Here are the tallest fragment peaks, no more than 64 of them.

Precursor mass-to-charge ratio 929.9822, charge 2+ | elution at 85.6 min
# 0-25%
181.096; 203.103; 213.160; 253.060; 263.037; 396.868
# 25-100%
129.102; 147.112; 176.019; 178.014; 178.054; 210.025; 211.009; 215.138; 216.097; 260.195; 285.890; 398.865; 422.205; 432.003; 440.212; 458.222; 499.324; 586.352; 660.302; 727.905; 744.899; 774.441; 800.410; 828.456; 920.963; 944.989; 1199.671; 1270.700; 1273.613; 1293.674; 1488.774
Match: ELQSMADQEKISPAALK
Certainty: secure, 99%
Chemical formula: C79H135N21O28S; Theoretical neutral mass: 1857.9506 Da; Share of listed intensity explained: 56%; Stretches of unproven order: E1-Q3, D7-I11, P13-A15
Annotation: 147.112 is y1+, 260.195 is y2+, 499.324 is y5+, 586.352 is y6+, 1199.671 is y11+, 1270.700 is y12+, 1488.774 is y14+, 744.899 is y14++, 458.222 is b4+, 660.302 is b6+, 1273.613 is b11+, 129.102 is y1-H2O+, 800.410 is y15-NH3++, 440.212 is b4-H2O+, 215.138 is a2+, 920.963 is p-H2O++, 216.097 is internal QS

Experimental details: Species listed for the study: Homo sapiens and Mus musculus. For digestion, trypsin was used. Note that the instrument was Q Exactive.